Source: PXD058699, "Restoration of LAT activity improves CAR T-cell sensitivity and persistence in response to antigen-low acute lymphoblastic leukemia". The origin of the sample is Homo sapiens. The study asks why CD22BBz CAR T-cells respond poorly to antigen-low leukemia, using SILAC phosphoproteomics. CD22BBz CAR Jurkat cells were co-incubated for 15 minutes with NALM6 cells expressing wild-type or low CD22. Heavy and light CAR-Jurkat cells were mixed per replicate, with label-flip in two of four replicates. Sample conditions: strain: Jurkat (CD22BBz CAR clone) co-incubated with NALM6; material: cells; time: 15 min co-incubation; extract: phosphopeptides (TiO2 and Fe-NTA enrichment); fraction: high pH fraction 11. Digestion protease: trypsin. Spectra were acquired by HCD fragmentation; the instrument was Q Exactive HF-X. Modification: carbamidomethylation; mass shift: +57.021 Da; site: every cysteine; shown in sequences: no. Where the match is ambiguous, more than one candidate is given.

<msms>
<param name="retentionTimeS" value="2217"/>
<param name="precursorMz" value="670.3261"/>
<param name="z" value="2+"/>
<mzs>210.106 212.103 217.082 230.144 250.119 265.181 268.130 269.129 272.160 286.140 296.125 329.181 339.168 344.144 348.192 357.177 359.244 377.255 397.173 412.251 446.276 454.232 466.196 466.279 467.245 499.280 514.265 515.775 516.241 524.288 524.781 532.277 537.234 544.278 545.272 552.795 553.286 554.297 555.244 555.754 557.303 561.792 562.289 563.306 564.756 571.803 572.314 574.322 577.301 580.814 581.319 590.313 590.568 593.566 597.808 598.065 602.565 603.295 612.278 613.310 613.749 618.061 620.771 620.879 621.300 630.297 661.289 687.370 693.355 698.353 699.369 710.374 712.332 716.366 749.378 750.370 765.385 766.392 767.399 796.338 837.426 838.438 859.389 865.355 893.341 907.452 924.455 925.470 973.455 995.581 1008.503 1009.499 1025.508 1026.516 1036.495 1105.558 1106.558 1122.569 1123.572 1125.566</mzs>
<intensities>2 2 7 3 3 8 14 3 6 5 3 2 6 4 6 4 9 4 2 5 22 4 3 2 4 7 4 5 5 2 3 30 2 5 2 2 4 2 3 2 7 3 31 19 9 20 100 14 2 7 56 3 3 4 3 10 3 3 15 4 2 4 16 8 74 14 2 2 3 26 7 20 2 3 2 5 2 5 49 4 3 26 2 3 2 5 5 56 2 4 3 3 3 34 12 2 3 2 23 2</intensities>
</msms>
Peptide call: DTPTSAGPNSFNK[Label:2H(4)]
Probability correct: 0.99
Other candidates: none
Mods: a SILAC label on K13
Formula: C56H82[2H]4N16O22
Error: +1.7 ppm
Bond coverage: 9 of 12
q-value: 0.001
Protein match: PEST proteolytic signal-containing nuclear protein (PCNP, Q8WW12)
Location: 138-150
Matched peaks: 217.082 b2, 265.181 y2, 286.140 a3, 296.125 b3-H2O, 357.177 int. PTSA, 397.173 b4-H2O, 412.251 y3, 454.232 y9-H2O^2, 499.280 y4, 553.286 y11-H2O^2, 555.244 b6-H2O, 562.289 y11^2, 693.355 y6-NH3, 710.374 y6, 750.370 y7-NH3, 767.399 y7, 838.438 y8, 907.452 y9-H2O, 925.470 y9, 1008.503 y10-H2O, 1009.499 y10-NH3, 1026.516 y10, 1105.558 y11-H2O, 1123.572 y11